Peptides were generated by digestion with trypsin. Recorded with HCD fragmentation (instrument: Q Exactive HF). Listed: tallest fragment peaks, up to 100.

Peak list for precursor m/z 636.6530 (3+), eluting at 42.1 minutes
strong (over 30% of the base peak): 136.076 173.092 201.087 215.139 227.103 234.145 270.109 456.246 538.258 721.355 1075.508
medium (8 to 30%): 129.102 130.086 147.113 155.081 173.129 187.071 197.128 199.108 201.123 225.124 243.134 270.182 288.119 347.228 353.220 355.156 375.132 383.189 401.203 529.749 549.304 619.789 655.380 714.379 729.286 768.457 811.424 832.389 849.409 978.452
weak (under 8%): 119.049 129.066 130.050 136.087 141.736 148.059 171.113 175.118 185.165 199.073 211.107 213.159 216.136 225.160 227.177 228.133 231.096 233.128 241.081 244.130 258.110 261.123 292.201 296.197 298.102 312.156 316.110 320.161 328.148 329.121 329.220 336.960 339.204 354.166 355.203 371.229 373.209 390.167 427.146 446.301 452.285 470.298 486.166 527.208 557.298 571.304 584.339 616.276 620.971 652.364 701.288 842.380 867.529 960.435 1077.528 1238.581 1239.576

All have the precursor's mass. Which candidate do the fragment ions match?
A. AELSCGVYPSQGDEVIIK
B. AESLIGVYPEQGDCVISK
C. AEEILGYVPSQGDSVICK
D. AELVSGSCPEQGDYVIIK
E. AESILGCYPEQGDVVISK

Best fit: B

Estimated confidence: 99%
Assignments: {"y1-H2O": 129.102, "y1-NH3": 130.086, "imm(Y)": 136.076, "y1": 147.113, "int. IG": 171.113, "a2": 173.092, "int. SL-CO": 173.129, "int. VI-CO": 185.165, "int. PE-CO": 199.108, "b2": 201.087, "int. SL": 201.123, "int. VI": 213.159, "y4-NH3^2": 215.139, "y2-H2O": 216.136, "int. PE": 227.103, "int. LI": 227.177, "int. YP-CO": 233.128, "y2": 234.145, "int. EQ": 258.110, "int. YP": 261.123, "b3-H2O": 270.109, "int. IGV": 270.182, "b3": 288.119, "int. GVY": 320.161, "y3-H2O": 329.220, "y3": 347.228, "int. SLIG": 371.229, "a4": 373.209, "int. GDCV": 375.132, "b4-H2O": 383.189, "int. YPE": 390.167, "b4": 401.203, "y4": 446.301, "int. PEQGD": 527.208, "y10-NH3^2": 529.749, "y10^2": 538.258, "y5": 549.304, "b6": 571.304, "y11^2": 619.789, "b7-H2O": 652.364, "y7": 721.355, "y8-NH3": 832.389, "y8": 849.409, "y9": 978.452, "y10": 1075.508, "y11": 1238.581, "y11 iso1": 1239.576}